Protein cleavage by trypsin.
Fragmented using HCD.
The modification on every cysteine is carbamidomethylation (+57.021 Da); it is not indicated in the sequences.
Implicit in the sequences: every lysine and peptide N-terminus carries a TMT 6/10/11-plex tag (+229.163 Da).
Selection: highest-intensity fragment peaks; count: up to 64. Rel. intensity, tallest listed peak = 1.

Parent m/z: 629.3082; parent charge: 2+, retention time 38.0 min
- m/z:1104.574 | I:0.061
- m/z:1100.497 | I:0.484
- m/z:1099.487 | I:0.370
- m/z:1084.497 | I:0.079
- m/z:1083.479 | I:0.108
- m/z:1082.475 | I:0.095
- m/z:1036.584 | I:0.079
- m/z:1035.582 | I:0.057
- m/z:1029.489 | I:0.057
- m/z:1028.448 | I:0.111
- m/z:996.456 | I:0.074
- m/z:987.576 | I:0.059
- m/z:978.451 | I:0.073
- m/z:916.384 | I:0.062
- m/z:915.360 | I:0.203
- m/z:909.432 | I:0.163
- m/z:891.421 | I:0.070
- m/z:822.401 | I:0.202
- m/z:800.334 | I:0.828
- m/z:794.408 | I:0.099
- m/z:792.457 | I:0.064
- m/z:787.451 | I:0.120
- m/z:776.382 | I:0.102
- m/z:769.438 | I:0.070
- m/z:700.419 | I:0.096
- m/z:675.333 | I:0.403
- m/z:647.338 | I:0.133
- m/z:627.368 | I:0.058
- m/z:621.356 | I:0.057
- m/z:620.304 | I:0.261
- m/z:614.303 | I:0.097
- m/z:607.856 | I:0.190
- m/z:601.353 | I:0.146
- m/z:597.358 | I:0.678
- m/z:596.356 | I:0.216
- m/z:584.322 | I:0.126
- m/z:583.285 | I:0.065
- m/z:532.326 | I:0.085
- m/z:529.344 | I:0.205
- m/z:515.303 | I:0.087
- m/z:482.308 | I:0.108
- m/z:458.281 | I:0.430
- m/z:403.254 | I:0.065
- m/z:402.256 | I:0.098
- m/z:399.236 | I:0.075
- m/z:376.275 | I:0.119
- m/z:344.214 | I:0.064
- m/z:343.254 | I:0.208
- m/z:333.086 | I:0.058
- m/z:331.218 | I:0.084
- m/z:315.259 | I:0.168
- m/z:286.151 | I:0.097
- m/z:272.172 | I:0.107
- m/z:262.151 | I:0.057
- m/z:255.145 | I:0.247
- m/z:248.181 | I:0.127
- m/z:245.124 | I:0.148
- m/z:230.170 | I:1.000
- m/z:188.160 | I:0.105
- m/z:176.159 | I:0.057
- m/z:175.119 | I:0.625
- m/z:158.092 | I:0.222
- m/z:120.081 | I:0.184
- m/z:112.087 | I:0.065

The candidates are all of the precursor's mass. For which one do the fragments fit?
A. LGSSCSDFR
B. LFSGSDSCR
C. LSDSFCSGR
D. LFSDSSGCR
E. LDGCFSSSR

Candidate E, LDGCFSSSR. Matched b and y ions: 4 for A, 4 for B, 4 for C, 4 for D and 12 for E.

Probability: 0.99
Assigned peaks:
* 112.087 = imm(R-NH3)
* 120.081 = imm(F)
* 158.092 = y1-NH3
* 175.119 = y1
* 230.170 = whole tag
* 245.124 = y2-NH3
* 262.151 = y2
* 315.259 = a1
* 333.086 = int. DGC
* 343.254 = b1
* 458.281 = b2
* 515.303 = b3
* 583.285 = y5
* 620.304 = prec-H2O^2
* 647.338 = a4
* 675.333 = b4
* 794.408 = a5
* 800.334 = y7
* 822.401 = b5
* 891.421 = b6-H2O
* 909.432 = b6
* 915.360 = y8
* 978.451 = b7-H2O
* 996.456 = b7